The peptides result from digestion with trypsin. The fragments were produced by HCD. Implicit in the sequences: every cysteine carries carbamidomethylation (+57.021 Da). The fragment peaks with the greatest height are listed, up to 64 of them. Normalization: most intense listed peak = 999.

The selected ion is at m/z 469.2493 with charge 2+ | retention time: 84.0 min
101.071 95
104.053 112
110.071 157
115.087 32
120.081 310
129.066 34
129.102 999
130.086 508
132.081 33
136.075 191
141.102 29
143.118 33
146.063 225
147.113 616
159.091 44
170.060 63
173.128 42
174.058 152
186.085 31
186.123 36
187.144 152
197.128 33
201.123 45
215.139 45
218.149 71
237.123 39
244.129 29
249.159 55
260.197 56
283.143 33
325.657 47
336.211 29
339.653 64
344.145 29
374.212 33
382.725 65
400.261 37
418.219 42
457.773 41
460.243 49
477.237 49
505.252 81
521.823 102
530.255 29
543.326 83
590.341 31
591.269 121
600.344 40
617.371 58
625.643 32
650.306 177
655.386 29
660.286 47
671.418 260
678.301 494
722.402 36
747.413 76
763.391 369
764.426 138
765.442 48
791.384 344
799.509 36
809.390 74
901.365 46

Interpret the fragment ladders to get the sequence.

The 2+ precursor ion, m/z 469.2493, has neutral mass 936.484 Da.

y series, C-terminal end first, starting from the mass of water plus a proton (19.018):
y1 147.113: +128.095 = K
y2 260.197: +113.084 = L/I
y 617.371: +357.174 = a stretch of undetermined residues
Gap between the last y ion and the whole peptide (MH+): 320.12 = a stretch of undetermined residues

Stepping through the b ions from the N-terminus, beginning from a proton (1.007):
b1 174.058: +173.051 = M with the terminal +42.01
b 591.269: +417.211 = a stretch of undetermined residues
b 678.301: +87.032 = S
b 791.384: +113.083 = L/I
How far from the last b ion to MH+ minus water? 128.10 = K

Between the cleavages of b 174.058 and y 617.371, by the precursor mass: 147.07 = F
Between the cleavages of b 591.269 and y 617.371, by the precursor mass: 270.14 = a gap (could be N + R, in either order)

Sequence with mass gaps: [+42.0106]-MF{270.14}SLK. L stands for leucine or isoleucine, which have the same mass.

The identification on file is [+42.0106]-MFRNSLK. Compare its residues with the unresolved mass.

270.14: RN, 270.144 by calculation
Total: 936.485 Da calculated, 936.484 Da from the precursor.

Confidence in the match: 99%
Assigned peaks: 147.11 y1+; 260.20 y2+; 617.37 y5+; 382.73 y6++; 174.06 b1+; 591.27 b4+; 678.30 b5+; 339.65 b5++; 791.38 b6+; 129.10 y1-H2O+; 130.09 y1-NH3+; 600.34 y5-NH3+; 747.41 y6-NH3+; 374.21 y6-NH3++; 660.29 b5-H2O+; 146.06 a1+; 650.31 a5+; 763.39 a6+; 460.24 prec-H2O++; 173.13 internal SL-CO; 201.12 internal SL; 418.22 internal FRN; 505.25 internal FRNS; 104.05 imm. M; 120.08 imm. F